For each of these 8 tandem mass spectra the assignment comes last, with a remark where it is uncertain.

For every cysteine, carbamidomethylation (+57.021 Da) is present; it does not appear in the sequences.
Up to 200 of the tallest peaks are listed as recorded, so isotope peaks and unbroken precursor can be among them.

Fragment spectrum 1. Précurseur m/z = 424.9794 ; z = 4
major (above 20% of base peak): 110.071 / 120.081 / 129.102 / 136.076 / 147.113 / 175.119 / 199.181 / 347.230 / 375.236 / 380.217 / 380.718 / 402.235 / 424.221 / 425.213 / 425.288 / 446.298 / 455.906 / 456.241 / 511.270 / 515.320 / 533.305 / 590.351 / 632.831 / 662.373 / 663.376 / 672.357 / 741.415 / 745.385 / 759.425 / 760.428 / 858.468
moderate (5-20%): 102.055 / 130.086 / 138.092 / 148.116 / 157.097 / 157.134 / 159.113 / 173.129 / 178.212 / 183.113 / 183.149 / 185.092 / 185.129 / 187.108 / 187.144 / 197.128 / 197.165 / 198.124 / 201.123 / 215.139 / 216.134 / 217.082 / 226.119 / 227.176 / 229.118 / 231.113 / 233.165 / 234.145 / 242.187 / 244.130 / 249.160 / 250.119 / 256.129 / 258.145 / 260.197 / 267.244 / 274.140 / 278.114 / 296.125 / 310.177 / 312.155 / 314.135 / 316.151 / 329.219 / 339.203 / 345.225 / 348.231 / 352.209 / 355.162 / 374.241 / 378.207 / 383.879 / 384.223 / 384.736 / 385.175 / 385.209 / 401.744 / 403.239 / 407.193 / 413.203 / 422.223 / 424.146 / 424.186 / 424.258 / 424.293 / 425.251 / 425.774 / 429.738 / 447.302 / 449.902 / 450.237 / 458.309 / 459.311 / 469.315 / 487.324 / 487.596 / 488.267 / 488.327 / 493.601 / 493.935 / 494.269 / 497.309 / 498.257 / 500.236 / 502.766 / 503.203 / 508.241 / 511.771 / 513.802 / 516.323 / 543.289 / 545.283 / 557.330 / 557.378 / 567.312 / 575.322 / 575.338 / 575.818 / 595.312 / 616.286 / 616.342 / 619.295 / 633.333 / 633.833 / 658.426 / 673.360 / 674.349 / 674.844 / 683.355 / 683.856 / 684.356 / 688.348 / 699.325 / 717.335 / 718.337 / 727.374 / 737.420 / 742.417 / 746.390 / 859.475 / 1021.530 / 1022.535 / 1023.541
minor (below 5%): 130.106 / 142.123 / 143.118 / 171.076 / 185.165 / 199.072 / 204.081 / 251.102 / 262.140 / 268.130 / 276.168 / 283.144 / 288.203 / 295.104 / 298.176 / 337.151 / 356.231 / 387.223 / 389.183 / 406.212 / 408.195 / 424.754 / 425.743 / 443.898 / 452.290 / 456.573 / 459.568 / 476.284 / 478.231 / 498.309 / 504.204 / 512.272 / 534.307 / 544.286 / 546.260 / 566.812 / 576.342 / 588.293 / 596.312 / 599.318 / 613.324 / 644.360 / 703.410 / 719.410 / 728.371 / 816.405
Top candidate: KLEEHEKDLN[Deamidated]ISLK
Match probability: 0.90
Matched intensity: 12%
Cleavages seen: 7 of 13
Ions assigned: Imm-E = 102.055; Imm-H = 110.071; y1-H2O = 129.102; y1-NH3 = 130.086; y1-H2O M+1 = 130.106; y1 = 147.113; y1 M+1 = 148.116; b2 = 242.187; b6^3+ = 256.129; y2 = 260.197; y3-H2O = 329.219; y3 = 347.230; y3 M+1 = 348.231; b10^3+ = 413.203; y5-H2O = 557.330; y5 = 575.338; y5 M+1 = 576.342

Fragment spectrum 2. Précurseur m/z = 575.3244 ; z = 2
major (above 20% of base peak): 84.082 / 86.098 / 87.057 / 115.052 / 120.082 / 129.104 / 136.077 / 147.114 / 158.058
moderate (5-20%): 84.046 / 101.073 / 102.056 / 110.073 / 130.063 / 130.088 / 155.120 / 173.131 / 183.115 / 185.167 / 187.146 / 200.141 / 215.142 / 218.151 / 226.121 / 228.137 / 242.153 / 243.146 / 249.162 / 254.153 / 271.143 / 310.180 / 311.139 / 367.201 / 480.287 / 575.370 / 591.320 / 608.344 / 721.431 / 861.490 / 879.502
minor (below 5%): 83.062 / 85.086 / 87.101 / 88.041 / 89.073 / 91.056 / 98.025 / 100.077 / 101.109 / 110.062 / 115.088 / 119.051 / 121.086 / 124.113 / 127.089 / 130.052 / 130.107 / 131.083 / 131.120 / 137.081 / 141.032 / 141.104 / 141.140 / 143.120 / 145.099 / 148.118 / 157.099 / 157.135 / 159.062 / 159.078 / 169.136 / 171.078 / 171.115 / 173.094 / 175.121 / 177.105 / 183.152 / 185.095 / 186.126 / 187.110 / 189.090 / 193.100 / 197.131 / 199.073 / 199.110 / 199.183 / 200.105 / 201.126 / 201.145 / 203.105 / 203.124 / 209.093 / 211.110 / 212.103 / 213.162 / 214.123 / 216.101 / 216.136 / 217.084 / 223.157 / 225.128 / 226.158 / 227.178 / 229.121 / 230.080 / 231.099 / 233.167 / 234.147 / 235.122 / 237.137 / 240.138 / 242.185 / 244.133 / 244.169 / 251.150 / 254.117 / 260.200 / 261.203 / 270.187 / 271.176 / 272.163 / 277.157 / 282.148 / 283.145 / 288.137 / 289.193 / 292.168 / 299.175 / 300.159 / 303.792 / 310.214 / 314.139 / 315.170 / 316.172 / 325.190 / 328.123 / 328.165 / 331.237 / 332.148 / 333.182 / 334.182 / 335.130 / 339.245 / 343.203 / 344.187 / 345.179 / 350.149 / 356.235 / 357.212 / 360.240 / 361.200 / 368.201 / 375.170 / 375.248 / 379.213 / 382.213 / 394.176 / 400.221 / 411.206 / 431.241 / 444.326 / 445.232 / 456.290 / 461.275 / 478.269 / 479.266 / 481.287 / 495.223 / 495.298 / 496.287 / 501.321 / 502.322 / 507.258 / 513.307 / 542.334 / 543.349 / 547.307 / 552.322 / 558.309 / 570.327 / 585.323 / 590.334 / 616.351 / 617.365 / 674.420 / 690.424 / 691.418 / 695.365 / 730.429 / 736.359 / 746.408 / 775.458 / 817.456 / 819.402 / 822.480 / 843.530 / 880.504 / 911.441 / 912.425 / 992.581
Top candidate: [Acetyl]-NIGTIQLGYK with an M+1 precursor
Match probability: 0.65
Could also be: [Acetyl]-N[Deamidated]IGTIQLGYK 0.30
Either deamidation, or the instrument picked a heavier isotope.
Ions assigned (top candidate): Imm-Q-NH3 = 84.046; Imm-K-NH3 = 84.082; Imm-K-NH3 M+1 = 85.086; Imm-L/I = 86.098; Imm-N = 87.057; Imm-L/I M+1 = 87.101; Imm-Q = 101.073; Imm-K = 101.109; y1-H2O = 129.104; y1-NH3 = 130.088; Imm-Y = 136.077; Imm-Y M+1 = 137.081; y1 = 147.114; y1 M+1 = 148.118; a2 = 242.153; internal IGT-H2O = 254.153; internal IGT = 272.163; y2-H2O = 292.168; a3 = 299.175; y2 = 310.180; internal TIQ-H2O = 325.190; internal LGY = 334.182; internal TIQ = 343.203; y3 = 367.201; y3 M+1 = 368.201; internal GTIQ = 400.221; internal TIQL = 456.290; y4 = 480.287; y4 M+1 = 481.287; y5-NH3 = 591.320; y5 = 608.344; y6 = 721.431; y7 = 822.480; y8-H2O = 861.490; y8 = 879.502; y8 M+1 = 880.504; y9 = 992.581

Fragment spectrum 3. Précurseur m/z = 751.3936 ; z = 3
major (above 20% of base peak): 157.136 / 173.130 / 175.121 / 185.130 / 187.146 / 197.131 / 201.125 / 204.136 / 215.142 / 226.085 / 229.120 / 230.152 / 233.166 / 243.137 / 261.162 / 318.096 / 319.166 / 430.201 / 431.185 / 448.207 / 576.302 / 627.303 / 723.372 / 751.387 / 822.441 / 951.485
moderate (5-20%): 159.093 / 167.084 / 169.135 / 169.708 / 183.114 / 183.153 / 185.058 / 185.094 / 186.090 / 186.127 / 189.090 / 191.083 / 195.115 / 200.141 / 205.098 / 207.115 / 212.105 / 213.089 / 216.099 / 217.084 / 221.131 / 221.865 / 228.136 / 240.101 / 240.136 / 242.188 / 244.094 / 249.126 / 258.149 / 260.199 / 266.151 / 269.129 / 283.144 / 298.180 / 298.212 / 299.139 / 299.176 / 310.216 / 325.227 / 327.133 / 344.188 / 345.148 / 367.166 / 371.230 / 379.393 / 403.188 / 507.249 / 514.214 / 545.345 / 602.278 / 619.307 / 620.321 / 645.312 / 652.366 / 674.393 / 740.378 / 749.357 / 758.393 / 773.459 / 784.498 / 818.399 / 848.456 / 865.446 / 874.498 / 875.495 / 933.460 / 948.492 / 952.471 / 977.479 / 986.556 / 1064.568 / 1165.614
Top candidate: not identified

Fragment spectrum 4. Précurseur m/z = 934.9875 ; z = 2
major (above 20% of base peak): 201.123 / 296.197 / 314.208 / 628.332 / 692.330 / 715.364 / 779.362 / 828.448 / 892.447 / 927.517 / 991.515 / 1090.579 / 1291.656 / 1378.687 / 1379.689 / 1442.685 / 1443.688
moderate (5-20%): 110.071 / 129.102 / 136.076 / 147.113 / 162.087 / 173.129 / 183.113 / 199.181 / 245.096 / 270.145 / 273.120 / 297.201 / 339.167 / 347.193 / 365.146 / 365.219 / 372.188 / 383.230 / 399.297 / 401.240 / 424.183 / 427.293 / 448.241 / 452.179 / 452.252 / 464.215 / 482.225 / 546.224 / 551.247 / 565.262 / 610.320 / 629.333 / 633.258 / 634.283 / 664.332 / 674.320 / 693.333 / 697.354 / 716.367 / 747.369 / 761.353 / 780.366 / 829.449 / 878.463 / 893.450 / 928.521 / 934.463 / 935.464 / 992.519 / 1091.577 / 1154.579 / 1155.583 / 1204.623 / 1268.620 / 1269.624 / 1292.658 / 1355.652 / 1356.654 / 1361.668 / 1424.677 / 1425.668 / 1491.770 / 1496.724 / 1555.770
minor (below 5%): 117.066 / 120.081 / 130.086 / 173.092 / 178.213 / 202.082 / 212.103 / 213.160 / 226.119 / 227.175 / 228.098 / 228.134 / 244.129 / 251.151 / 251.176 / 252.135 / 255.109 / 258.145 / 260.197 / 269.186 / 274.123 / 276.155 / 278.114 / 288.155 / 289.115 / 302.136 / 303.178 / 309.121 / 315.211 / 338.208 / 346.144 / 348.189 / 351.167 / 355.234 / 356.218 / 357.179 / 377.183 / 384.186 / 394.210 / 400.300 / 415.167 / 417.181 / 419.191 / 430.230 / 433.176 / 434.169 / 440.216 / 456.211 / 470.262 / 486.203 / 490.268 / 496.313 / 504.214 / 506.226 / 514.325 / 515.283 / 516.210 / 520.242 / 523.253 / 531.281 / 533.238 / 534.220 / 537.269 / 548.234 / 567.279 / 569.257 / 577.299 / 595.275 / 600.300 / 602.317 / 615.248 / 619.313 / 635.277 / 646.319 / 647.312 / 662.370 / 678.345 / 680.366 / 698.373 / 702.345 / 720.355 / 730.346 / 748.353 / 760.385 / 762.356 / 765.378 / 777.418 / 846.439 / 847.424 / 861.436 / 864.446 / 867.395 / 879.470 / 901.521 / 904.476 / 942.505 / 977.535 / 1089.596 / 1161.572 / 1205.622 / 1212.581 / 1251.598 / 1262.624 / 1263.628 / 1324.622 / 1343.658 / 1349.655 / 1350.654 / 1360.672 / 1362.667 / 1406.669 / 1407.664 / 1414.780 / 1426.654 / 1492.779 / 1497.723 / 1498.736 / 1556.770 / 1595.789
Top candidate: LSLISSNYVISPM[Oxidation]TAEK
Match probability: 0.99
Matched intensity: 75%
Cleavages seen: 15 of 16
Ions assigned: y1-H2O = 129.102; y1-NH3 = 130.086; Imm-Y = 136.076; y1 = 147.113; internal TA = 173.092; a2 = 173.129; b2-H2O = 183.113; internal LI-CO = 199.181; b2 = 201.123; internal SN = 202.082; internal VI = 213.160; internal LI = 227.175; internal PM[Oxidation] = 245.096; y2-H2O = 258.145; internal ISS-H2O = 270.145; y2 = 276.155; internal NY = 278.114; internal ISS = 288.155; internal SSN = 289.115; b3-H2O = 296.197; b3-H2O M+1 = 297.201; internal TAE = 302.136; b3 = 314.208; b3 M+1 = 315.211; internal PM[Oxidation]T = 346.144; y3 = 347.193; internal SNY = 365.146; internal NYV = 377.183; a4 = 399.297; a4 M+1 = 400.300; internal SLIS = 401.240; internal PM[Oxidation]TA = 417.181; b4 = 427.293; y4-H2O = 430.230; internal SPM[Oxidation]T = 433.176; y4 = 448.241; internal SSNY = 452.179; internal SNYV = 464.215; internal NYVI = 490.268; b5-H2O = 496.313; b5 = 514.325; y5-CH4SO = 531.281; internal PM[Oxidation]TAE = 546.224; y5 = 595.275; y6-CH4SO = 628.332; y6-CH4SO M+1 = 629.333; y6-H2O = 674.320; y6 = 692.330; y6 M+1 = 693.333; b7-NH3 = 698.373; y7-CH4SO = 715.364; y7-CH4SO M+1 = 716.367; y7-H2O = 761.353; y7-H2O M+1 = 762.356; y7 = 779.362; y7 M+1 = 780.366; y8-CH4SO = 828.448; y8-CH4SO M+1 = 829.449; b8-NH3 = 861.436; b8 = 878.463; b8 M+1 = 879.470; y8 = 892.447; y8 M+1 = 893.450; y9-CH4SO = 927.517; y9-CH4SO M+1 = 928.521; b9 = 977.535; y9 = 991.515; y9 M+1 = 992.519; y10-CH4SO = 1090.579; y10-CH4SO M+1 = 1091.577; y10 = 1154.579; y10 M+1 = 1155.583; y11-CH4SO = 1204.623; y11-CH4SO M+1 = 1205.622; y11-NH3 = 1251.598; y11 = 1268.620; y11 M+1 = 1269.624; y12-CH4SO = 1291.656; y12-CH4SO M+1 = 1292.658; y12 = 1355.652; y12 M+1 = 1356.654; y13-CH4SO = 1378.687; y13-CH4SO M+1 = 1379.689; y13-H2O = 1424.677; y13-NH3 = 1425.668; y13-NH3 M+1 = 1426.654; y13 = 1442.685; y13 M+1 = 1443.688; y14-CH4SO = 1491.770; y14-CH4SO M+1 = 1492.779; y14 = 1555.770; y14 M+1 = 1556.770

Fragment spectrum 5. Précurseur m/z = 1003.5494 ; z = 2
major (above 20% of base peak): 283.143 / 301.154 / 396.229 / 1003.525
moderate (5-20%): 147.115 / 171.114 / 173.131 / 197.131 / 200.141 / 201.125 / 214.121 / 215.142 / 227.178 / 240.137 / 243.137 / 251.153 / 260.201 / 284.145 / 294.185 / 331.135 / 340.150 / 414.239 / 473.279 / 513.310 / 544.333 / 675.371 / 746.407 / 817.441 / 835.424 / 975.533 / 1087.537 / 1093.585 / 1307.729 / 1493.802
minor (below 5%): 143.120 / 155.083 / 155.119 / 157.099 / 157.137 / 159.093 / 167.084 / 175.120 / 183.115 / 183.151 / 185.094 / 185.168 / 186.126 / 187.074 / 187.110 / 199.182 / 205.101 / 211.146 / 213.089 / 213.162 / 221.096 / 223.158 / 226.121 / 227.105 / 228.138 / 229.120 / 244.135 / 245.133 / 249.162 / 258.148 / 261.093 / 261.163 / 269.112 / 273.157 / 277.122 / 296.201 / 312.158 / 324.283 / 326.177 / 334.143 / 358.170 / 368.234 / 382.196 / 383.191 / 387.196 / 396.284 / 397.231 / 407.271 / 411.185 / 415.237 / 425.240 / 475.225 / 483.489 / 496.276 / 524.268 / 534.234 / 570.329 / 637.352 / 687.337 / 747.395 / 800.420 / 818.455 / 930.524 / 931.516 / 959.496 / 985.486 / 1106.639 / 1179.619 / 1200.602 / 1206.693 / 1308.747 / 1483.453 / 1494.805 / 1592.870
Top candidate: [Acetyl]-GISLVGETLYIAAMHLFK with an M+1 precursor
Match probability: 0.99
Matched intensity: 17%
Cleavages seen: 13 of 17
Ions assigned: y1 = 147.115; y2 = 294.185; y3 = 407.271; y4 = 544.333; y5 = 675.371; y6 = 746.407; y13^2+ = 747.395; y7-NH3 = 800.420; y7 = 817.441; y7 M+1 = 818.455; y8 = 930.524; y8 M+1 = 931.516; y9 = 1093.585; y10 = 1206.693; y11 = 1307.729; y11 M+1 = 1308.747; y13 = 1493.802; y13 M+1 = 1494.805; y14 = 1592.870

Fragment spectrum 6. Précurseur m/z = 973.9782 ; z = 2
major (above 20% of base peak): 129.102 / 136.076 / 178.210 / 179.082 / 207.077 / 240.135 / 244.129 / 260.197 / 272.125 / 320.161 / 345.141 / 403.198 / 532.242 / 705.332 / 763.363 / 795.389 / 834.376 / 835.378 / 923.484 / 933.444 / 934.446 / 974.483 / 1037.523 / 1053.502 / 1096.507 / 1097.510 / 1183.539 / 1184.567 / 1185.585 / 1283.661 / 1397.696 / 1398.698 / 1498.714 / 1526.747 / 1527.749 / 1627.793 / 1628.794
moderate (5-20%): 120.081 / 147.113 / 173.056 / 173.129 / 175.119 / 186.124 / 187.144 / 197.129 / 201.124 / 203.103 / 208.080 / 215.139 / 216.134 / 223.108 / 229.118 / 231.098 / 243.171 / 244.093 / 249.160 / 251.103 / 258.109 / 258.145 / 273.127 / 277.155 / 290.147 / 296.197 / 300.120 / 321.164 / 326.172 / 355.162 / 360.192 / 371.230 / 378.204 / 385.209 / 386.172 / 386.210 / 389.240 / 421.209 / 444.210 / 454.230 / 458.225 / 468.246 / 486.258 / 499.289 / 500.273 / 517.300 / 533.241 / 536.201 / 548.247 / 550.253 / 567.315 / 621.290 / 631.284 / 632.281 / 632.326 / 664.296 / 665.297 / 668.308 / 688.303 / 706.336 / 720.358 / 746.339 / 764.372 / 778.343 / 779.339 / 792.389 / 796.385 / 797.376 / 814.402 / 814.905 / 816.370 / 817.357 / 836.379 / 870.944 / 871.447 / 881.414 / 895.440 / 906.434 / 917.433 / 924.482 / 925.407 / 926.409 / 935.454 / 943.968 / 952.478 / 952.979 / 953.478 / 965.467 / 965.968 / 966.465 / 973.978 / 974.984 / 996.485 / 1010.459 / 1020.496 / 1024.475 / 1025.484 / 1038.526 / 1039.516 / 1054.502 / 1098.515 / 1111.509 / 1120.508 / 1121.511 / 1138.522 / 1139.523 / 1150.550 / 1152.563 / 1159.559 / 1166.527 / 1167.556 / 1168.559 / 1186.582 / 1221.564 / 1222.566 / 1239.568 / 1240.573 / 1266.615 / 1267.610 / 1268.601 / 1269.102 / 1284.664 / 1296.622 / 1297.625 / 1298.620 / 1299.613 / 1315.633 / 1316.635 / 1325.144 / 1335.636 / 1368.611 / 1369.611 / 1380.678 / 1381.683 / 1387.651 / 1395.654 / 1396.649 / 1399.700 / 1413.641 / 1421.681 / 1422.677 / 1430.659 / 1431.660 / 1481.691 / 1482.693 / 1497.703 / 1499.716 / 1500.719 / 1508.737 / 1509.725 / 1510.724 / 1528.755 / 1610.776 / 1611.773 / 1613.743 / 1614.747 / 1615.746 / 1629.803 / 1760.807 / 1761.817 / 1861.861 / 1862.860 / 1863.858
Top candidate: [Acetyl]-YLTENVFNKYDQEKL with an M+1 precursor
Match probability: 0.85
Matched intensity: 27%
Cleavages seen: 12 of 14
Ions assigned: Imm-F = 120.081; Imm-Y = 136.076; y2-NH3 = 243.171; y2 = 260.197; internal TEN = 345.141; y3-H2O = 371.230; internal QEK = 386.210; y3 = 389.240; internal TENV = 444.210; internal LTEN = 458.225; y4-H2O = 499.289; y4-NH3 = 500.273; y4 = 517.300; internal YDQE = 536.201; y5 = 632.326; y6 = 795.389; y6 M+1 = 796.385; y6 M+2 = 797.376; y13^2+ = 814.402; y13^2+ M+1 = 814.905; y14^2+ = 870.944; y14^2+ M+1 = 871.447; y7 = 923.484; y7 M+1 = 924.482; y8-NH3 = 1020.496; y8 = 1037.523; y8 M+1 = 1038.526; y8 M+2 = 1039.516; y9-NH3 = 1167.556; y9-NH3 M+1 = 1168.559; y10 = 1283.661; y10 M+1 = 1284.664; b10-H2O = 1296.622; b10-NH3 = 1297.625; b10-NH3 M+1 = 1298.620; b10-NH3 M+2 = 1299.613; y11-NH3 = 1380.678; y11-NH3 M+1 = 1381.683; y11 = 1397.696; y11 M+1 = 1398.698; y11 M+2 = 1399.700; y12-H2O = 1508.737; y12-NH3 = 1509.725; y12-NH3 M+1 = 1510.724; y12 = 1526.747; y12 M+1 = 1527.749; y12 M+2 = 1528.755; y13-NH3 = 1610.776; y13-NH3 M+1 = 1611.773; y13 = 1627.793; y13 M+1 = 1628.794; y13 M+2 = 1629.803

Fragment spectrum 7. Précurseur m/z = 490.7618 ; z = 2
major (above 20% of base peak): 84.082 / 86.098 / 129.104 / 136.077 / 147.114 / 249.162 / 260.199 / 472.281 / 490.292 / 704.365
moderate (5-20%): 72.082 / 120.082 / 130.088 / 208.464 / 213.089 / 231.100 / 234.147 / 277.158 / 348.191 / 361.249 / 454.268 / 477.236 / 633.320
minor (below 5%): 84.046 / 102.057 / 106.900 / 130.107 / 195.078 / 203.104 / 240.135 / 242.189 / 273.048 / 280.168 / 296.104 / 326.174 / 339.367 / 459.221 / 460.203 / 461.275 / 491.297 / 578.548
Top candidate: no confident match

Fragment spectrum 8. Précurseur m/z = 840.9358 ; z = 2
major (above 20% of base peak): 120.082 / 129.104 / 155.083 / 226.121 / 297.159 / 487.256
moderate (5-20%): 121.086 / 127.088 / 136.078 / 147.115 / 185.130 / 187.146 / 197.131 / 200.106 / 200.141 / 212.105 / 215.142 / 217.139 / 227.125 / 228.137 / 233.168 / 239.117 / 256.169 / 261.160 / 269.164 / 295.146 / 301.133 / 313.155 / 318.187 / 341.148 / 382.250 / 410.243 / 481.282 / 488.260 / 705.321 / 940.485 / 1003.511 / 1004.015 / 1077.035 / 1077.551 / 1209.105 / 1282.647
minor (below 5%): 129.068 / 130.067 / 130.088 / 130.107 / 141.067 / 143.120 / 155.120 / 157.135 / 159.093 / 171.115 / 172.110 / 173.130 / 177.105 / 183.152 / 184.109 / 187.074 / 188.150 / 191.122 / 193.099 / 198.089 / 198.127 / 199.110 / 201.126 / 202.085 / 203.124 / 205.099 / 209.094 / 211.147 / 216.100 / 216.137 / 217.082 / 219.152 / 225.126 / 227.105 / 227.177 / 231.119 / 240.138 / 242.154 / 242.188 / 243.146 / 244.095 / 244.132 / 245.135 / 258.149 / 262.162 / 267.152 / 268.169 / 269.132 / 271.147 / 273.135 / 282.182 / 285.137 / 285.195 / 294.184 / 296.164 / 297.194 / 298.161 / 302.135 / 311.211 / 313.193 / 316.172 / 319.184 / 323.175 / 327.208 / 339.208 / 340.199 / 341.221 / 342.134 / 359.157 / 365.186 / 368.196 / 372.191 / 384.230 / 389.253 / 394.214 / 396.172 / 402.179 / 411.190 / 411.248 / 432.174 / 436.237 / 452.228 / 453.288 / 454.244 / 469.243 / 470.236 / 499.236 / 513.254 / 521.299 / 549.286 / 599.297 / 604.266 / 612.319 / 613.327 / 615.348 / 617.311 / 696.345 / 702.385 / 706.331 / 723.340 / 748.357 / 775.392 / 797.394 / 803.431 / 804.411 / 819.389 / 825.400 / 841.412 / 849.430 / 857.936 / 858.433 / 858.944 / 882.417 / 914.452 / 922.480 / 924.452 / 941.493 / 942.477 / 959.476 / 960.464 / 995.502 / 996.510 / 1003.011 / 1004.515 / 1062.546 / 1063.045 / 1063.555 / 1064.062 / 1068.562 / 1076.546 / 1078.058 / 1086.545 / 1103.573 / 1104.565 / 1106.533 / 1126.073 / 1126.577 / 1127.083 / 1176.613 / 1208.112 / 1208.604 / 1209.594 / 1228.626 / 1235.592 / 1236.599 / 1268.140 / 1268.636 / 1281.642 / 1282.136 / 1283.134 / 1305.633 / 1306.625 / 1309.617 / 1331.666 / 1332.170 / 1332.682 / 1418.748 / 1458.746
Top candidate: unknown

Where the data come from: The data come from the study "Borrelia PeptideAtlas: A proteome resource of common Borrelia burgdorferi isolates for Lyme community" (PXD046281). Material from Borreliella burgdorferi was analysed.